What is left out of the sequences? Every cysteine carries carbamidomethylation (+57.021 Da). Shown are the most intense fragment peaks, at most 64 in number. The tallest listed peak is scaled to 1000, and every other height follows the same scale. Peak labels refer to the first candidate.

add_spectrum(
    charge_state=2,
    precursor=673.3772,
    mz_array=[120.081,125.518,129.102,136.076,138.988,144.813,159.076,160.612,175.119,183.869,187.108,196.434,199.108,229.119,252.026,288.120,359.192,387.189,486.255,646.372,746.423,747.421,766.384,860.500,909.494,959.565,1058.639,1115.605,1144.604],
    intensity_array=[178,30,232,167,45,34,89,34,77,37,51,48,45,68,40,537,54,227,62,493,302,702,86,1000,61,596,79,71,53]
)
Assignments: 175.119: y1, 646.372: y6, 747.421: y7, 860.500: y8, 959.565: y9, 1058.639: y10, 159.076: b2, 288.120: b3, 387.189: b4, 486.255: b5, 359.192: a4, 199.108: int(TP), 229.119: int(EV), 120.081: imm. F
Candidate sequences:
#1 TGEVVLTPGFGLR (prob. 0.99)
Mods: none
Formula: C61H100N16O18
Mass error: -0.2 ppm
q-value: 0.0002
Species: Trichoplusia ni
Neutral mass: 1344.740 Da
Residues the ladder does not order: T1-G2, P8-L12

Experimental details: The study covers Spodoptera frugiperda and Trichoplusia ni. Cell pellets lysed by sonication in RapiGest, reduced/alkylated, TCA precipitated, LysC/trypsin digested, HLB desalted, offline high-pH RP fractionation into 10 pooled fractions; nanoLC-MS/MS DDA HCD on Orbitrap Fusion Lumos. The sample: strain: High Five; material: cells; extract: tryptic peptides, high pH reversed-phase prefractionated; method: MaxQuant Andromeda peak list, HCD FTMS. Digestion: trypsin. Multiply charged fragments may be listed at their singly charged m/z, since the data were charge-deconvoluted.